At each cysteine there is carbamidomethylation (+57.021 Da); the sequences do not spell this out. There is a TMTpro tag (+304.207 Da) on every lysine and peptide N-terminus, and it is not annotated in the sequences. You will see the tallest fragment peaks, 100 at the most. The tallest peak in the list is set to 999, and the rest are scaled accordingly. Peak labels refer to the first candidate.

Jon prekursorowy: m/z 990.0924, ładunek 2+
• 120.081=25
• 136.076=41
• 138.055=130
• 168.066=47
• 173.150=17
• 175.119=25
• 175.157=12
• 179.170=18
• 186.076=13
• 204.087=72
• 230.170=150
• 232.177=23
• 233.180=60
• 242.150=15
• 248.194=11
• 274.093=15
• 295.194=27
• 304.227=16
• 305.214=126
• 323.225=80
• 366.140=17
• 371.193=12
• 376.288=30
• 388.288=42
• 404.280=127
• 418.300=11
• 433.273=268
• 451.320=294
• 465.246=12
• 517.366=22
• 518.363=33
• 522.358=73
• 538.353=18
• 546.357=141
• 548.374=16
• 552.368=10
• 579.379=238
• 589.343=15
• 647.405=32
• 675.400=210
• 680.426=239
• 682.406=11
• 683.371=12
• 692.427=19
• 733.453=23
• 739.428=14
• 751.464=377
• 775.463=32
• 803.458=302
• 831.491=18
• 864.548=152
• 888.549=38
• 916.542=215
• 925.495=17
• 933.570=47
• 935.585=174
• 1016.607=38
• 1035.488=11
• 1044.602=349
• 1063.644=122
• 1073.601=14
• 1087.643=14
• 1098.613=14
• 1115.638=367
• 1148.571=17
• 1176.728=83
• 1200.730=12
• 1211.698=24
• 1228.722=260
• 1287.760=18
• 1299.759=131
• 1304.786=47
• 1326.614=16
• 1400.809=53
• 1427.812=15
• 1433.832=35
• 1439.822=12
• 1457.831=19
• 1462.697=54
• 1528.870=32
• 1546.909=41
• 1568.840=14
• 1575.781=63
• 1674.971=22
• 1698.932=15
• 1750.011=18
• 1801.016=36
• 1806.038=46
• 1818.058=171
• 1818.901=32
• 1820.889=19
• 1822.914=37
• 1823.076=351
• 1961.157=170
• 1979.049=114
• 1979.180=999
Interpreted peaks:
451.320 y1 +K
522.358 y2 +A
579.379 y3 +G
680.426 y4 +T
751.464 y5 +A
864.548 y6 +I
935.585 y7 +A
1063.644 y8 +Q
1176.728 y9 +L
1304.786 y10 +Q
1433.832 y11 +E
1546.909 y12 +L
433.273 b1 +Q
546.357 b2 +L
675.400 b3 +E
803.458 b4 +Q
916.542 b5 +L
1044.602 b6 +Q
1115.638 b7 +A
1228.722 b8 +I
1299.759 b9 +A
1400.809 b10 +T
1457.831 b11 +G
1528.870 b12 +A
733.453 y5-H2O
1287.760 y10-NH3
1098.613 b7-NH3
1211.698 b8-NH3
1439.822 b11-H2O
518.363 a2
647.405 a3
775.463 a4
888.549 a5
1016.607 a6
1087.643 a7
1200.730 a8
1979.180 parent
242.150 int(QL)
371.193 int(LEQ)
305.214 intact tag
Call: QLEQLQAIATGAK
Reliability: high
Mods: only the fixed ones
Elemental formula: C75[13C]14H153N19[15N]4O26
Precursor mass error: -0.3 ppm
Intensity explained: 70%
Cleavages seen: 12 of 12
Protein match: Laminin subunit alpha-4 (LAMA4, A0A9F2R0Q6)
Protein's organism: Python bivittatus
Observed mass: 1978.170 Da
Residues the ladder does not order: none

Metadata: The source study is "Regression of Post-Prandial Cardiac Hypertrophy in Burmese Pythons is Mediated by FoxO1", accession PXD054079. Organism: Python bivittatus. Sample details: material: heart ventricle tissue; mixed: pooled feeding timepoints (TMT multiplex). Digestion: trypsin. Spectra were acquired on Q Exactive HF-X. The peak lists were processed by MaxQuant, which moves fragments of known charge to their 1+ m/z.